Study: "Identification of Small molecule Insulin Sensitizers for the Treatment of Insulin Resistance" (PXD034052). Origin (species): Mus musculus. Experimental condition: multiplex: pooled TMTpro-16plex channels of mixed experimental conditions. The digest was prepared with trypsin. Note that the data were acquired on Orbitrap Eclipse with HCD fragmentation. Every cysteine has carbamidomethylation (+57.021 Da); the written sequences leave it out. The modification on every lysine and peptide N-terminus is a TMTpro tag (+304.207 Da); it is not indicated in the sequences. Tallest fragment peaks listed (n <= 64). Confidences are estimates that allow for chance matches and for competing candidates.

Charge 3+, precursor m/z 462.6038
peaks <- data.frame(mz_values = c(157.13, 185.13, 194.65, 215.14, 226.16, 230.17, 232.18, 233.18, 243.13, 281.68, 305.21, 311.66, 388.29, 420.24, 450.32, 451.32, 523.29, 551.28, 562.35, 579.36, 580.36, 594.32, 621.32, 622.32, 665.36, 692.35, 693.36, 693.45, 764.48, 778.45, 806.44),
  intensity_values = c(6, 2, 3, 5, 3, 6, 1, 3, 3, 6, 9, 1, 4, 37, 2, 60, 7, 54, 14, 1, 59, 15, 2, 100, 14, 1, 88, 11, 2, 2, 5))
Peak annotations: 622.32 -> b3 | 693.36 -> b4 | 451.32 -> y1 | 580.36 -> y2 | 551.28 -> b2 | 420.24 -> b1 | 594.32 -> a3 | 665.36 -> a4 | 562.35 -> y2-H2O | 693.45 -> y3 | 305.21 -> intact tag | 523.29 -> a2 | 281.68 -> y2-H2O++ | 157.13 -> int. AL-CO | 215.14 -> int. LE-CO | 806.44 -> b5 | 226.16 -> y1++ | 243.13 -> int. LE | 764.48 -> y4 | 185.13 -> int. AL | 778.45 -> a5
Ranked matches:
#1 DMAALEK	confident
Precursor error: +1.0 ppm; Share of listed intensity explained: 95%; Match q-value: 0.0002; Observed mass: 1384.790 Da; Termini: one end was not made by the enzyme; Order not shown by the fragments: none